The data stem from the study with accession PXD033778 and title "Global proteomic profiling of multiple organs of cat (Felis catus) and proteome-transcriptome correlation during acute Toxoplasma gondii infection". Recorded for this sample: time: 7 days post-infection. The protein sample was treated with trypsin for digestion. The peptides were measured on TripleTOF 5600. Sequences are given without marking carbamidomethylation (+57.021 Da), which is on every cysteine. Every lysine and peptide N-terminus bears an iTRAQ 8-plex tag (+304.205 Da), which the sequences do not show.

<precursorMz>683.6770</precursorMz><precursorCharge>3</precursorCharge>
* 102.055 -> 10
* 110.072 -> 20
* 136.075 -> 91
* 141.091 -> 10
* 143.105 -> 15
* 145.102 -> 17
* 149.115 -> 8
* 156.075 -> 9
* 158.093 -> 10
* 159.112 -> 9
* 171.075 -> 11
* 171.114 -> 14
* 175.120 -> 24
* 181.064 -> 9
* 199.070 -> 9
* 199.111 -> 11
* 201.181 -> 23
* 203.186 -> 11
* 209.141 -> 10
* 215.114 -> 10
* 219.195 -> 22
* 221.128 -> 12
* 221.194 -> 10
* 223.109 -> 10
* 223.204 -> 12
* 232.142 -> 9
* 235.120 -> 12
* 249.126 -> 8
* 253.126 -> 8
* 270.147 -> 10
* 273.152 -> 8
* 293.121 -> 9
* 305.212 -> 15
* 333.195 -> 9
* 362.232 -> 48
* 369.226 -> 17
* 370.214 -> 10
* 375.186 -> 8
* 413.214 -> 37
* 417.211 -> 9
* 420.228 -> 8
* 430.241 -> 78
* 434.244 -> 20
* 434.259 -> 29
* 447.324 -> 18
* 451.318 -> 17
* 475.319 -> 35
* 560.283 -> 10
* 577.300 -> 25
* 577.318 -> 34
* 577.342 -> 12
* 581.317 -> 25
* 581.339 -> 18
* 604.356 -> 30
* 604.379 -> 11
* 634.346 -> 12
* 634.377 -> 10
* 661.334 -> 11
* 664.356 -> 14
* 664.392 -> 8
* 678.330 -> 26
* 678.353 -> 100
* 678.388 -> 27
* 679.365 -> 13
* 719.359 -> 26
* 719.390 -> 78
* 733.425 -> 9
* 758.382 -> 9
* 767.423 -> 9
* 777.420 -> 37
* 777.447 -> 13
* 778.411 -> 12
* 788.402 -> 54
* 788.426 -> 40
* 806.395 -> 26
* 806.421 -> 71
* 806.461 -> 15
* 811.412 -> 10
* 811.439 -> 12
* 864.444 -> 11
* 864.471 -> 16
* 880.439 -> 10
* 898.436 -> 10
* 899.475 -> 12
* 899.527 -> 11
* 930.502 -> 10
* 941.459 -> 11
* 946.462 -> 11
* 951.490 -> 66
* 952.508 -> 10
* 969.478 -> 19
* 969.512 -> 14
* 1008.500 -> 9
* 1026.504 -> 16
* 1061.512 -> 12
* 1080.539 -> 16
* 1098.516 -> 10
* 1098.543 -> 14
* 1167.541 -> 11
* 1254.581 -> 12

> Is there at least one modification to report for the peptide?
None to report.

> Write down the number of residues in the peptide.
16 residues.

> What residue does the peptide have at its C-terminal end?
Arginine, R.

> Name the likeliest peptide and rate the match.
* GLEDSYESSVTFPTGR	very strong

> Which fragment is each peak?
175.120  y1
232.142  y2
430.241  y4
577.318  y5
678.353  y6
777.420  y7
864.444  y8
951.490  y9
1080.539  y10
362.232  b1
475.319  b2
604.356  b3
719.390  b4
806.421  b5
969.478  b6
1098.516  b7
158.093  y1-NH3
215.114  y2-NH3
413.214  y4-NH3
560.283  y5-NH3
661.334  y6-NH3
788.402  b5-H2O
1167.541  b8-H2O
1254.581  b9-H2O
447.324  a2
221.128  TF-CO internal
249.126  TF internal
375.186  SSVT internal
102.055  immonium E
136.075  immonium Y
305.212  cleaved tag